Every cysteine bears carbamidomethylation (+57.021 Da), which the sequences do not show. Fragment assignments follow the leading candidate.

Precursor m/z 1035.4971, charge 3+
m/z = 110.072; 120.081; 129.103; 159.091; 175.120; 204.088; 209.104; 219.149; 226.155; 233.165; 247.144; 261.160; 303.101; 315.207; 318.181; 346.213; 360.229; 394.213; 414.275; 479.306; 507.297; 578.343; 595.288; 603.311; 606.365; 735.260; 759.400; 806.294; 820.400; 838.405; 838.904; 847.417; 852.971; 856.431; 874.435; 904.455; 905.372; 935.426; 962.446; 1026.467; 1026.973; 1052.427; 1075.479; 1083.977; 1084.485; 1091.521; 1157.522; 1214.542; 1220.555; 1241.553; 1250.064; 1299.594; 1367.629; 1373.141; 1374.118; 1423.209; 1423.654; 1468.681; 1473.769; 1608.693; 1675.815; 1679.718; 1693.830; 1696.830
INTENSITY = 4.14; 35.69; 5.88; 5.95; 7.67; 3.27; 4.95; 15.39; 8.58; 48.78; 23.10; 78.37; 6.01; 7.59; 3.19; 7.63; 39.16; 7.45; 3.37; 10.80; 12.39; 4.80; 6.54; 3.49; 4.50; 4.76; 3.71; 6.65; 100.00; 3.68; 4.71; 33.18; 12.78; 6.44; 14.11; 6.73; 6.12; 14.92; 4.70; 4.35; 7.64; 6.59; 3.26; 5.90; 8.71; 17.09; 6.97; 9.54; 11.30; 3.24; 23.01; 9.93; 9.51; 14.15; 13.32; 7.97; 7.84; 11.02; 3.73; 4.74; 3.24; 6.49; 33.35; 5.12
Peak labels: y1 +R 175.12, y5 595.29, y7 +PQ 820.40, y8 +D 935.43, y10 +GV 1091.52, y11 +E 1220.56, y12 +F 1367.63, y13 +T 1468.68, y15 +PK 1693.83, y15++ 847.42, y18++ +END 1026.47, y19++ +D 1083.98, y20++ +F 1157.52, y21++ +N 1214.54, y22++ +A 1250.06, y23++ +V 1299.59, y24++ +F 1373.14, b2 +FL 261.16, b3 +V 360.23, b4 +F 507.30, b5 +V 606.37, y15-H2O 1675.82, y15-H2O++ 838.41, y15-NH3++ 838.90, y19-NH3++ 1075.48, y22-NH3++ 1241.55, a2 233.17, a4 479.31, internal-VF-CO 219.15, internal-PK 226.16, internal-VF 247.14, internal-FVA 318.18, internal-VFV 346.21, internal-PKTFE 603.31, imm F 120.08, y18++ M+1 1026.97, y19++ M+1 1084.49
Call: FLVFVANFDENDPKTFEGVDPQTTSMR 99%
Calculated monoisotopic mass: 3103.4597 Da; Neutral mass: 3103.469 Da; Order taken from the database: F1-L2, E10-D12, P13-K14, G18-V19, P21-Q22, T23-M26

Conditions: Taxon: Homo sapiens. Recorded for this sample: material: brain tissue; clinical group: idiopathic Parkinson's disease. Protein cleavage by trypsin. Fragment spectra were generated by HCD and measured on Q Exactive HF.